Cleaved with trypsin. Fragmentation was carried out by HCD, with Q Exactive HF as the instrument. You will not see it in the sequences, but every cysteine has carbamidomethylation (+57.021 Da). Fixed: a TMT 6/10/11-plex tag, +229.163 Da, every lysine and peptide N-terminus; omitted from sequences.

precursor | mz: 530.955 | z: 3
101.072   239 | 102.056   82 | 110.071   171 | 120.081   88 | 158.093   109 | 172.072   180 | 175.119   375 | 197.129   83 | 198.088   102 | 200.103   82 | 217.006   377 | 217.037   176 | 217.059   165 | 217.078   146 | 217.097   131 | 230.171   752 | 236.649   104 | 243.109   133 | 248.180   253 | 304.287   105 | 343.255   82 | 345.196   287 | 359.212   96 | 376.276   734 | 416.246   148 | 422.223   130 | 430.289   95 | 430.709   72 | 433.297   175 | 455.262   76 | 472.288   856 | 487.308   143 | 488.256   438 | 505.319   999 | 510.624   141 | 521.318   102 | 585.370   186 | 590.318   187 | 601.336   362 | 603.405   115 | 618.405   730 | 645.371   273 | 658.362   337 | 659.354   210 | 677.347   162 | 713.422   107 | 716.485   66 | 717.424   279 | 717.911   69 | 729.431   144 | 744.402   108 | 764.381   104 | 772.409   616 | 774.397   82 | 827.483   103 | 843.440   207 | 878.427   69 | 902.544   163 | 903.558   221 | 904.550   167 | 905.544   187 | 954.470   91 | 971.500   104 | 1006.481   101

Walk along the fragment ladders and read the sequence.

Precursor m/z 530.955, charge 3+, neutral mass 1589.843 Da.

Starting from water plus a proton (19.018), the y series reads from the C-terminus:
y1 175.119: +156.101 = R
y? 472.288: +297.169 = an unresolved gap
y? 585.370: +113.082 = L/I
y? 713.422: +128.052 = Q
y? 827.483: +114.061 = N
Final y -> MH+: 763.37 = an unresolved gap

From the N-terminus, the b series, with one proton (1.007) as its origin:
b1 343.255: +342.248 = L/I with the terminal +229.16
b2 430.289: +87.034 = S
b3 590.318: +160.029 = C(+57.02)
b4 677.347: +87.029 = S
b5 764.381: +87.034 = S
b6 878.427: +114.046 = N
b7 1006.481: +128.054 = Q

So far the sequence reads LSCSSNQL<297.169>R, with masses in place of the unread parts. Any L could be I.

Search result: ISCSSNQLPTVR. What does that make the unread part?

297.169: PTV, 297.169 by calculation
Peptide mass: 1589.840 Da (calculated).

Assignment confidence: 99%
Peak identities:
| m/z | ion |
|---|---|
| 101.072 | immonium Q |
| 158.093 | y1-NH3 |
| 175.119 | y1 |
| 230.171 | cleaved tag |
| 236.649 | y4^2 |
| 343.255 | b1 |
| 430.289 | b2 |
| 455.262 | y4-NH3 |
| 472.288 | y4 |
| 585.370 | y5 |
| 590.318 | b3 |
| 677.347 | b4 |
| 713.422 | y6 |
| 764.381 | b5 |
| 827.483 | y7 |
| 878.427 | b6 |
| 1006.481 | b7 |
Likely interfering peptide: EEIGNAQLEK/3 at m/z 530.30, with y1 376.276, b2 488.256, y2 505.319, b3 601.336, y3 618.405, b4 658.362, b5 772.409, b6 843.440, b7 971.500